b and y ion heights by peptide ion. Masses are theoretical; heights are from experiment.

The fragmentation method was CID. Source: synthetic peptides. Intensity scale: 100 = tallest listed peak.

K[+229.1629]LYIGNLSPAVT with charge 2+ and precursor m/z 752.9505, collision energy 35
[387.224 16] "y4"
[471.349 2] "b2"
[474.256 6] "y5"
[516.326 1] "b7++"
[559.842 4] "b8++"
[587.340 2] "y6"
[608.369 1] "b9++"
[634.413 5] "b3"
[643.887 15] "b10++"
[693.421 100] "b11++"
[701.383 1] "y7"
[871.488 2] "y9"
[918.561 2] "b6"
[1031.645 13] "b7"
[1034.552 1] "y10"
[1118.677 40] "b8"

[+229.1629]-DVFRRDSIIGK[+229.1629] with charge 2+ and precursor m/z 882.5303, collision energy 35
[345.197 3] "b1"
[376.276 5] "y1"
[433.297 8] "y2"
[444.266 2] "b2"
[509.316 1] "y7++"
[546.381 4] "y3"
[553.301 1] "b7++"
[587.367 2] "y8++"
[591.334 1] "b3"
[659.465 3] "y4"
[666.385 2] "b9++"
[694.896 7] "b10++"
[710.435 100] "y10++"
[746.497 50] "y5"
[747.435 19] "b4"
[861.524 40] "y6"
[903.536 5] "b5"
[1017.625 5] "y7"
[1018.563 19] "b6"
[1173.727 1] "y8"
[1218.679 1] "b8"
[1331.763 2] "b9"
[1388.785 3] "b10"
[1419.863 2] "y10"

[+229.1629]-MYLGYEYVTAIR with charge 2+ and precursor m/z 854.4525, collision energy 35
[288.203 4] "y2"
[359.240 8] "y3"
[361.211 46] "b1"
[426.235 2] "y7++"
[460.288 14] "y4"
[524.274 77] "b2"
[536.277 1] "y9++"
[559.356 9] "y5"
[592.819 5] "y10++"
[637.358 57] "b3"
[674.351 6] "y11++"
[694.380 35] "b4"
[722.420 69] "y6"
[857.443 13] "b5"
[986.485 85] "b6"
[1014.525 25] "y8"
[1071.547 100] "y9"
[1149.549 32] "b7"
[1184.631 62] "y10"
[1248.617 27] "b8"
[1347.694 77] "y11"
[1349.665 23] "b9"
[1420.702 15] "b10"
[1533.786 23] "b11"

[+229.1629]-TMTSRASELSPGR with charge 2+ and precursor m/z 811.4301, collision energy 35
[329.193 20] "y3"
[331.218 10] "b1"
[416.225 10] "y4"
[462.258 5] "b2"
[529.309 95] "y5"
[530.281 25] "y10++"
[547.279 15] "b8++"
[563.306 10] "b3"
[603.821 15] "b9++"
[646.325 5] "y12++"
[647.337 25] "b10++"
[650.338 10] "b4"
[658.352 5] "y6"
[695.864 5] "b11++"
[724.374 35] "b12++"
[745.384 20] "y7"
[816.421 10] "y8"
[964.508 10] "b7"
[1059.554 20] "y10"
[1093.551 100] "b8"
[1206.635 15] "b9"
[1293.667 25] "b10"
[1447.741 25] "b12"

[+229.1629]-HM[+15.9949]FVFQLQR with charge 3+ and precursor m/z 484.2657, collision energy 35
[175.119 5] "y1"
[184.118 1] "b1++"
[257.636 19] "b2++"
[272.664 2] "y4++"
[303.178 7] "y2"
[331.170 71] "b3++"
[346.198 14] "y5++"
[367.229 100] "b1"
[380.704 88] "b4++"
[395.732 4] "y6++"
[416.262 22] "y3"
[454.239 19] "b5++"
[469.266 5] "y7++"
[514.265 8] "b2"
[518.268 25] "b6++"
[542.784 9] "y8++"
[544.320 27] "y4"
[574.810 8] "b7++"
[638.839 9] "b8++"
[661.333 9] "b3"
[691.389 85] "y5"
[760.401 11] "b4"
[790.457 14] "y6"
[907.470 2] "b5"
[937.525 2] "y7"

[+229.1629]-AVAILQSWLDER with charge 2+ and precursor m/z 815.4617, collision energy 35
[301.207 30] "b1"
[304.162 73] "y2"
[400.276 40] "b2"
[419.188 4] "y3"
[471.313 67] "b3"
[532.273 4] "y4"
[584.397 67] "b4"
[615.828 3] "y10++"
[697.481 44] "b5"
[718.352 11] "y5"
[805.384 12] "y6"
[825.540 31] "b6"
[912.572 27] "b7"
[933.442 21] "y7"
[1046.526 56] "y8"
[1098.651 7] "b8"
[1159.611 31] "y9"
[1211.735 15] "b9"
[1230.648 51] "y10"
[1326.762 100] "b10"
[1329.716 34] "y11"
[1455.804 13] "b11"